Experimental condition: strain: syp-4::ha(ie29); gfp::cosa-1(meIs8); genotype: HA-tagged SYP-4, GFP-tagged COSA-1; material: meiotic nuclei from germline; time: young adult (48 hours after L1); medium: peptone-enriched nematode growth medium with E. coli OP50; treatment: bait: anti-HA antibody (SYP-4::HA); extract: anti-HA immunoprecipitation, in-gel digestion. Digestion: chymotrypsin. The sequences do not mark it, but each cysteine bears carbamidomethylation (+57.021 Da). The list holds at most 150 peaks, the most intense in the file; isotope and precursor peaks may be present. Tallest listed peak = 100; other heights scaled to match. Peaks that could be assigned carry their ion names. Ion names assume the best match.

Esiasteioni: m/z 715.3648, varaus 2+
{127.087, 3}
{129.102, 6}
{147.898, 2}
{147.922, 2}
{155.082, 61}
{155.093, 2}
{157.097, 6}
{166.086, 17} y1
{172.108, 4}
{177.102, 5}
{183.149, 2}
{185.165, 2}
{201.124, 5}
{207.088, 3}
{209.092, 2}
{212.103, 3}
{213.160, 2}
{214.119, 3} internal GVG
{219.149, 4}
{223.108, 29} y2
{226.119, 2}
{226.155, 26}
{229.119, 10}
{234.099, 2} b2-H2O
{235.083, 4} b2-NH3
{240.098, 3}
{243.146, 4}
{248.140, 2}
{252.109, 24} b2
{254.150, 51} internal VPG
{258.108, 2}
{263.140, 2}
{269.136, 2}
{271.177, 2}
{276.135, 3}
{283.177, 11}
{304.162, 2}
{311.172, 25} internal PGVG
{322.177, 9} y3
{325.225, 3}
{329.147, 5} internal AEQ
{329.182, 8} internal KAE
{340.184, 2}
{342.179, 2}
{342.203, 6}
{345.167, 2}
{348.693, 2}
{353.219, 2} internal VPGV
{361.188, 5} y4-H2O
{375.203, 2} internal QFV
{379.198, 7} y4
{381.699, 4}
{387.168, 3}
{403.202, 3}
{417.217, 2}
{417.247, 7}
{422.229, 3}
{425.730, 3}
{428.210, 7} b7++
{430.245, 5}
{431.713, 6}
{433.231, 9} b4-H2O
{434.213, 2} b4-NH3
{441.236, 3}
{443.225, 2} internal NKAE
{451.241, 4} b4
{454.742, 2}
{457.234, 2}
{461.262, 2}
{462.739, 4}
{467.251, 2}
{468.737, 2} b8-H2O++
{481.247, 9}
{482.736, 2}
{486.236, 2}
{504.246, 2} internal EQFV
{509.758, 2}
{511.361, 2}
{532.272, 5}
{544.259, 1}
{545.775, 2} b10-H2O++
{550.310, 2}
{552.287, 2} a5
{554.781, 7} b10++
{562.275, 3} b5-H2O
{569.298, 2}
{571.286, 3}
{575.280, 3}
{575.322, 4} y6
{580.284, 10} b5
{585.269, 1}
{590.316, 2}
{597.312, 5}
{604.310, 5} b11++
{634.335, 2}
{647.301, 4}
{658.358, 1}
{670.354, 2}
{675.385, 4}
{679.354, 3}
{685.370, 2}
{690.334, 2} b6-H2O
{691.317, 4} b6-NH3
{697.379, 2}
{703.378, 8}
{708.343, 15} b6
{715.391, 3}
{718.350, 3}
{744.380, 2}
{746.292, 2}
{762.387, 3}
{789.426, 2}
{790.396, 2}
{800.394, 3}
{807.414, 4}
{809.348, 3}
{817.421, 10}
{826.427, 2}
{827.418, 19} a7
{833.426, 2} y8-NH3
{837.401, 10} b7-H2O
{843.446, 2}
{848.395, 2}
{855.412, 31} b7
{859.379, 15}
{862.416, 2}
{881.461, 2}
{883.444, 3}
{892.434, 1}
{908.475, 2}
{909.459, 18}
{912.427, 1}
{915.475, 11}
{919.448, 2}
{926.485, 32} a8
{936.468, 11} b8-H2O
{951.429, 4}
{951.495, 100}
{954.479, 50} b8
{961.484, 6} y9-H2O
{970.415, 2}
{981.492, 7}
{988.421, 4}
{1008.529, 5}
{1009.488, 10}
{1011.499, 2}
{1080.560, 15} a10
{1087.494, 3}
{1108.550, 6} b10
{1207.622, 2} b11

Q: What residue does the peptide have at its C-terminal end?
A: F = phenylalanine.

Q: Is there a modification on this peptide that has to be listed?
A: No modification to report.

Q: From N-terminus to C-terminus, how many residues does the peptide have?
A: It has 13 residues.

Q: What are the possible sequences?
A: HNKAEQFVPGVGF
Chance of being right: 0.99
Also possible: none

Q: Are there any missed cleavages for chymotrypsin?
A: No cut occurred after F7, so the count is 1.

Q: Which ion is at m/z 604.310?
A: Assignment for m/z 604.310: b11++, i.e. the first 11 residues (HNKAEQFVPGV), charge 2+.